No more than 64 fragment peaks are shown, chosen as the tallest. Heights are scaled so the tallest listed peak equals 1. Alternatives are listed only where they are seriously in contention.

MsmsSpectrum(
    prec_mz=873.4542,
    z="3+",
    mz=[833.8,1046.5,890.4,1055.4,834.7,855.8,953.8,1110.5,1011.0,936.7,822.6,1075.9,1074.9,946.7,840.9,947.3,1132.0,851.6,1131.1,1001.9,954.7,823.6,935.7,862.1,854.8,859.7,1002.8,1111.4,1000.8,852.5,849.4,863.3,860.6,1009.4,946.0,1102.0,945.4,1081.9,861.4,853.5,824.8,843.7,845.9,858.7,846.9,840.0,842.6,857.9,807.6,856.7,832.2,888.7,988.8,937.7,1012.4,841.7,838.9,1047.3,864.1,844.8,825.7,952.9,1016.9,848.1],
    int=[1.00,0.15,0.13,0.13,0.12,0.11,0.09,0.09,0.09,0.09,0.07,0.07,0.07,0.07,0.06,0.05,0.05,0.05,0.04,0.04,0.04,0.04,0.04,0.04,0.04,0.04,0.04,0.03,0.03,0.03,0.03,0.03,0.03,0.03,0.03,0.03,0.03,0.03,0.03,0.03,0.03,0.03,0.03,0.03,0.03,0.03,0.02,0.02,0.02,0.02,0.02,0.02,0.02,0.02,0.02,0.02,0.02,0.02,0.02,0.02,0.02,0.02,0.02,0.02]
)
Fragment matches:
833.8 → y16++
890.4 → y17++
1011.0 → y19++
1046.5 → y20++
1110.5 → y21++
Peptide call: EGNVQAQLIPPSDAPKDEVIAAAER
Match confidence: 90%
Formula: C112H184N32O40
Monoisotopic mass: 2617.3348 Da
Precursor error: +2.3 ppm
Explained intensity: 39%
Bonds covered: 5 of 24
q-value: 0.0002
Neutral mass: 2617.341 Da
Residues the ladder does not order: E1-V4, Q7-L8, P10-R25

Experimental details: Sample: Selaginella moellendorffii. Recorded for this sample: run type: fraction series; material: green tissue; extract: native protein extract, size exclusion chromatography; fraction: SEC fraction 20. Protease: trypsin. MS used: Orbitrap Fusion Lumos. Low-resolution MS/MS; allow 0.5 m/z on fragment masses.